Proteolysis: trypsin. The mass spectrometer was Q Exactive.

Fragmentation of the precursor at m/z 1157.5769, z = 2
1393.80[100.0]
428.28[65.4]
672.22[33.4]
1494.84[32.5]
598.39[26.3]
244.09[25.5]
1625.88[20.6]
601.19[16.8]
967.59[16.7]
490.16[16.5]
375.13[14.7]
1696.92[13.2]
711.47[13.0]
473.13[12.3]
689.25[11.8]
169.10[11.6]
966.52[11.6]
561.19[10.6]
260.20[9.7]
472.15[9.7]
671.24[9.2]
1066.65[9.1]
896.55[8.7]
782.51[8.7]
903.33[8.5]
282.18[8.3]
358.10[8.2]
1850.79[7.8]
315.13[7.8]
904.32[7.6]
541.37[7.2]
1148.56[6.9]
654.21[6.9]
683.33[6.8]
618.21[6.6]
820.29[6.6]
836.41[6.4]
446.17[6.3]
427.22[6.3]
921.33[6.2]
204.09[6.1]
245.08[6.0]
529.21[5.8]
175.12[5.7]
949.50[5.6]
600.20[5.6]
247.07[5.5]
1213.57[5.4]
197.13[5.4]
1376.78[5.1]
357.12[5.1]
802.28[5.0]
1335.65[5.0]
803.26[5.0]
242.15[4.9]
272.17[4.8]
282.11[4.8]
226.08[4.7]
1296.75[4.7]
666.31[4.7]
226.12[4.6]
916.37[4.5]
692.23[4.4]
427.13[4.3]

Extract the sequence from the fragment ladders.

The precursor appears at m/z 1157.5769 with charge 2+; its neutral mass is 2313.139 Da.

With water plus a proton (19.018) as the starting point, the y ladder from the C-terminus reads:
y2 260.20: +241.18 = a gap that may be K + L/I (this step gives no order)
y4 428.28: +168.08 = a gap that may be A + P (this step gives no order)
y5 541.37: +113.09 = L/I
y6 598.39: +57.02 = G
y7 711.47: +113.08 = L/I
y8 782.51: +71.04 = A
y9 896.55: +114.04 = N
y10 967.59: +71.04 = A
y11 1066.65: +99.06 = V
y13 1296.75: +230.10 = a gap that may be E + T, or M + V (this step gives no order)
y14 1393.80: +97.05 = P
y15 1494.84: +101.04 = T
y16 1625.88: +131.04 = M
y17 1696.92: +71.04 = A
From the last y ion up to MH+: 617.23 = an open gap

The b ions, taken from the N-terminus, build up from a proton (1.007):
b2 244.09: +243.08 = a gap that may be D + Q, or E + N, or G + W (this step gives no order)
b3 375.13: +131.04 = M
b4 490.16: +115.03 = D
b5 618.21: +128.05 = Q
b6 689.25: +71.04 = A
b7 820.29: +131.04 = M
b8 921.33: +101.04 = T

Reading, N- to C-terminus: [243.08 Da]MDQAMTP[230.10 Da]VANALGL[168.08 Da][241.18 Da] (unresolved stretches are given as masses). L = Leu or Ile.

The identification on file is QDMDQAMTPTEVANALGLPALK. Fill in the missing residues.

- QD: calculated 243.086, observed 243.08
- TE: calculated 230.090, observed 230.10
- PA: calculated 168.090, observed 168.08
- LK: calculated 241.179, observed 241.18
Whole peptide: calculated 2313.134 Da, measured 2313.139.

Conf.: very strong, 99%
Ion assignments: 260.20 [y2], 428.28 [y4], 541.37 [y5], 598.39 [y6], 711.47 [y7], 782.51 [y8], 896.55 [y9], 967.59 [y10], 1066.65 [y11], 1296.75 [y13], 1393.80 [y14], 1494.84 [y15], 1625.88 [y16], 1696.92 [y17], 244.09 [b2], 375.13 [b3], 490.16 [b4], 618.21 [b5], 689.25 [b6], 820.29 [b7], 921.33 [b8], 1376.78 [y14-NH3], 226.08 [b2-H2O], 357.12 [b3-H2O], 358.10 [b3-NH3], 472.15 [b4-H2O], 473.13 [b4-NH3], 600.20 [b5-H2O], 601.19 [b5-NH3], 671.24 [b6-H2O], 672.22 [b6-NH3], 802.28 [b7-H2O], 803.26 [b7-NH3], 903.33 [b8-H2O], 904.32 [b8-NH3], 1148.56 [prec-H2O^2], 169.10 [internal-PA], 242.15 [internal-ALG], 247.07 [internal-DM], 282.18 [internal-LPA], 315.13 [internal-DQA], 427.22 [internal-PTEV], 446.17 [internal-MDQA]